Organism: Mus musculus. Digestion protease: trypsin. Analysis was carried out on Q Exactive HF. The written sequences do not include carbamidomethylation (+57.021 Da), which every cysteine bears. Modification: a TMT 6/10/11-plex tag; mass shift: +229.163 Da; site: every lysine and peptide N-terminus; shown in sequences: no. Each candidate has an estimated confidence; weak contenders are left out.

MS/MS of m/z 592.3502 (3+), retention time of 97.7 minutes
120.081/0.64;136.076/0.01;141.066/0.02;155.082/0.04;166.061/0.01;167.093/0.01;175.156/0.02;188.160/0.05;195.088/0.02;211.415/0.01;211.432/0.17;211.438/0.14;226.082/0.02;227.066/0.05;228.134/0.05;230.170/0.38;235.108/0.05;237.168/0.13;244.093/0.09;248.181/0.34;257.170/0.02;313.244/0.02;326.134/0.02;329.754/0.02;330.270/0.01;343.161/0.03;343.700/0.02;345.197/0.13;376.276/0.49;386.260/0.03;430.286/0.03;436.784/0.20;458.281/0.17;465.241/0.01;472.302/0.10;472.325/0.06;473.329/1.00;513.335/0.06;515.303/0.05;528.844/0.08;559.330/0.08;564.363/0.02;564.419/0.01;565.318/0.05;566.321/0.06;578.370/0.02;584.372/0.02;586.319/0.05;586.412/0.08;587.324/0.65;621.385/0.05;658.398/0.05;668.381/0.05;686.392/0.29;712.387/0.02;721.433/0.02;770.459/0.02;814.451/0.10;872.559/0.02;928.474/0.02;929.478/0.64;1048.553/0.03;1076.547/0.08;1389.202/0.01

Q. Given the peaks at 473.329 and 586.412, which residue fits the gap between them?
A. The residue matching the gap of 113.083 is leucine or isoleucine (L/I), residue mass 113.084.

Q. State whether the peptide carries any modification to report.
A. Nope.

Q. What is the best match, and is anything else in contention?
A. {"DIEVQDFLIPK": "99%"}

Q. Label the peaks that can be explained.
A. 376.276: y1; 473.329: y2; 237.168: y2++; 586.412: y3; 345.197: b1; 458.281: b2; 587.324: b3; 686.392: b4; 814.451: b5; 929.478: b6; 1076.547: b7; 668.381: b4-H2O; 430.286: a2; 559.330: a3; 658.398: a4; 1048.553: a7; 228.134: internal-VQ; 244.093: internal-QD; 343.161: internal-VQD; 120.081: F immonium; 230.170: tag ion